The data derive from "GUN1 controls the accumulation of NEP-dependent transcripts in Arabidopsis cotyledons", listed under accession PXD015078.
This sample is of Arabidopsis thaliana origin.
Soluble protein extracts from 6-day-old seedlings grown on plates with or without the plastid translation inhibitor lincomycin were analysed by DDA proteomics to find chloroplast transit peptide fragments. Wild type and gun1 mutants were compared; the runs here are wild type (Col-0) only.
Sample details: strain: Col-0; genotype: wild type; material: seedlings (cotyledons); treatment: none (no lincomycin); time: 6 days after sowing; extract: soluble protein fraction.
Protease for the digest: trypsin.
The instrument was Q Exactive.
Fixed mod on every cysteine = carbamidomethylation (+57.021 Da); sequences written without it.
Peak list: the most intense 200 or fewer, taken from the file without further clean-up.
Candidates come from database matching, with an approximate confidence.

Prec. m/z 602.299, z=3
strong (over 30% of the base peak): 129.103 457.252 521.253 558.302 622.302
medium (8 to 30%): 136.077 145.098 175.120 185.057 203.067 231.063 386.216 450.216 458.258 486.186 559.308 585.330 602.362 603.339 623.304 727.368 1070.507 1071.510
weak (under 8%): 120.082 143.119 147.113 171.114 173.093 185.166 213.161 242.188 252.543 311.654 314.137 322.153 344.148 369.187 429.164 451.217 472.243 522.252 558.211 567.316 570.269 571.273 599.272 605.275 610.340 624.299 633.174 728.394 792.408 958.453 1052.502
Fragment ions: y1+ (175.12), y2+ (322.15), y3+ (450.22), y4+ (521.25), y5+ (622.30), y5++ (311.65), y7+ (792.41), b2+ (231.06), b3+ (344.15), b4+ (472.24), b5+ (585.33), b10+ (1070.51), y3-CH4SO+ (386.22), y4-CH4SO+ (457.25), y5-CH4SO+ (558.30), y5-NH3+ (605.28), b5-H2O+ (567.32), b10-H2O+ (1052.50), a2+ (203.07), int. GL-CO (143.12), int. TA-CO (145.10), int. GL (171.11), int. TA (173.09), int. LK (242.19), int. PTD (314.14), int. PTDD (429.16), int. PTDDG (486.19), int. PTDDGL (599.27), y3+ 13C (451.22), y4-CH4SO+ 13C (458.26), y4+ 13C (522.25), y5-CH4SO+ 13C (559.31), y5+ 13C (623.30), b10+ 13C (1071.51)
Suggested sequence: DDLKLPTDDGLTAQM[Oxidation]R
Probability: 0.99
Lower-ranked matches: none found
Monoisotopic mass: 1803.8673 Da
Bond coverage: 11 of 15
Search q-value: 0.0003
Order not shown by the fragments: P6-D9